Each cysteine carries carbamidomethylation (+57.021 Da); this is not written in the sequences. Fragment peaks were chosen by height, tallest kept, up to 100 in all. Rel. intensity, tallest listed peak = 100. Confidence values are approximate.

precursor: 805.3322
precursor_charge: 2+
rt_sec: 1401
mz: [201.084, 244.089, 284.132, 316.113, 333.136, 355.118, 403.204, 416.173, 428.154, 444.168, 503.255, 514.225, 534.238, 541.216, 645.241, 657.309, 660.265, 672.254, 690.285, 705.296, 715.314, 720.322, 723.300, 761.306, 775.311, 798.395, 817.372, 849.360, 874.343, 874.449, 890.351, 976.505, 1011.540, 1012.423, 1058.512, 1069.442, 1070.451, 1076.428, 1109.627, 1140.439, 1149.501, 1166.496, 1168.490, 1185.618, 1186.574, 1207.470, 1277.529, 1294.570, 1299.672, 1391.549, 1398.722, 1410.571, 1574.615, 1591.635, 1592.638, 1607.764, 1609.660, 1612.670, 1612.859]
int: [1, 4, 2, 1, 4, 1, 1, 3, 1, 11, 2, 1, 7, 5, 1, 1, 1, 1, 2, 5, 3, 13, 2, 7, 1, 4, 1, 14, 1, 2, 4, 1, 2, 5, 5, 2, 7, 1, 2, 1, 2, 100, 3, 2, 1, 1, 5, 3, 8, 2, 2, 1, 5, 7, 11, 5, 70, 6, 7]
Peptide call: AEDQPGYEWMNNR
Reliability: 99%
Alternatives: none
Modifications: none
Calculated monoisotopic mass: 1608.6627 Da
Mass error: -8.0 ppm
Bond coverage: 9 of 12
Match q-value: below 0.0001
Source protein: Uncharacterized protein (PDIGIT_LOCUS940, A0A9W4U2Q4)
Residues: 111-123
Residues whose order the peaks leave open: A1-E2, N11-R13
Fragment assignments:
403.204: y3
534.238: y4
720.322: y5
849.360: y6
1012.423: y7
1069.442: y8
1166.496: y9
1294.570: y10
705.296: y11²⁺
201.084: b2
316.113: b3
444.168: b4
541.216: b5
761.306: b7
890.351: b8
1076.428: b9
1207.470: b10
416.173: y6-H2O²⁺
1277.529: y10-NH3
1391.549: y11-H2O
1609.660: precursor

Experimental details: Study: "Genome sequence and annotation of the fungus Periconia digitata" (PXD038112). Source species: Periconia digitata. Sample details: strain: Y3 (CNCM I-4278); material: mycelium. Proteolytic enzyme: trypsin. These spectra were measured on timsTOF Pro.